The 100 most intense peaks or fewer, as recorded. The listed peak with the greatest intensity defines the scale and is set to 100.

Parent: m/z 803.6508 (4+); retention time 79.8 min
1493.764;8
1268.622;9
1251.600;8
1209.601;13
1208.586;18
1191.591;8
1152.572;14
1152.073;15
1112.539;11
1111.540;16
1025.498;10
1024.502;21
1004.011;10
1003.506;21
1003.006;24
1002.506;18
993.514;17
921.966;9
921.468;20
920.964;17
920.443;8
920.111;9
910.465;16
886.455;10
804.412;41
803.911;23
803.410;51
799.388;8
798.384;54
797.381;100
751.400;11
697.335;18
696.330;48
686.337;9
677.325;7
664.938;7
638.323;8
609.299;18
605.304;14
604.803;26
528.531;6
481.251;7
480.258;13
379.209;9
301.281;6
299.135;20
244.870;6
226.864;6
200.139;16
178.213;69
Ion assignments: 379.209 y3; 480.258 y4; 609.299 y5; 696.330 y6; 797.381 y7; 910.465 y8; 1024.502 y9; 1111.540 y10; 1208.586 y11; 604.803 y11^2+; 686.337 y12^2+; 200.139 b2; 638.323 b6; 751.400 b7; 993.514 b9; 1251.600 b11; 1493.764 b12; 920.964 b15^2+; 1002.506 b16^2+; 677.325 y12-H2O^2+; 299.135 int(PSN); 605.304 y11^2+ isotope; 697.335 y6 isotope; 798.384 y7 isotope; 799.388 y7 2nd isotope; 921.468 b15^2+ isotope; 921.966 b15^2+ 2nd isotope; 1003.006 b16^2+ isotope; 1003.506 b16^2+ 2nd isotope; 1004.011 b16^2+ 3rd isotope; 1025.498 y9 isotope; 1112.539 y10 isotope
Best hit: AKPEPDILEEEK(gg)IYAYPSNITSETGFR (prob. 99%)
Elemental formula: C143H219N35O49
Theoretical neutral mass: 3210.5721 Da
Precursor mass error: +0.6 ppm
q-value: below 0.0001
Taxon: Homo sapiens
Order taken from the database: A1-K2, P3-D6, L8-E9, I13-A15, G25-R27

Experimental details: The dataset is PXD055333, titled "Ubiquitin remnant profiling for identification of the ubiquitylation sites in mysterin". Source organism: Homo sapiens. The sample: strain: HEK293T; material: cells; genotype: mysterin wild type overexpression; extract: K-ε-GG ubiquitin remnant peptide enrichment. Protease: trypsin. Instrument and fragmentation method: Orbitrap Fusion Lumos, HCD.